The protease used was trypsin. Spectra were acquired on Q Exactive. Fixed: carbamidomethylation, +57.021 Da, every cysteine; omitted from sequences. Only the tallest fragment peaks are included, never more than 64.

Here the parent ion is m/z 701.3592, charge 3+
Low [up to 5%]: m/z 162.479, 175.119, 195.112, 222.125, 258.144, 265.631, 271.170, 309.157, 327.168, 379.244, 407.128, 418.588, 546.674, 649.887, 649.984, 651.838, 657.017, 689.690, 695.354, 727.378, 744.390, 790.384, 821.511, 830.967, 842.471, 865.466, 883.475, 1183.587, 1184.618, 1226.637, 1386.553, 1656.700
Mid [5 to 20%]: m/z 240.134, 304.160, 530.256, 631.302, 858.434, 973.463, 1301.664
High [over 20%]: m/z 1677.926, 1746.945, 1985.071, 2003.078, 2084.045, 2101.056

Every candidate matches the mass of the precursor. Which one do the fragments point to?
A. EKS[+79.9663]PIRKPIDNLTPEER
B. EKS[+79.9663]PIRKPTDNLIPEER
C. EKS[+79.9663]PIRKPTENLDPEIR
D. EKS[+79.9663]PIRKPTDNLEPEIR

Option: A; peptide: EKS[+79.9663]PIRKPIDNLTPEER.

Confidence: secure
Fragment matches: 1746.945 y15-H3PO4 | 1677.926 y14 | 858.434 y7 | 530.256 y4 | 631.302 y5 | 240.134 b2-H2O | 304.160 y2 | 973.463 y8 | 1226.637 b10-H2O | 695.354 prec-H2O³⁺ | 744.390 y6 | 327.168 b3-H3PO4 | 258.144 b2 | 727.378 b12-H2O²⁺ | 175.119 y1 | 1183.587 y10 | 821.511 b7-H3PO4 | 830.967 y14-NH3²⁺ | 407.128 b3-H2O | 265.631 y4²⁺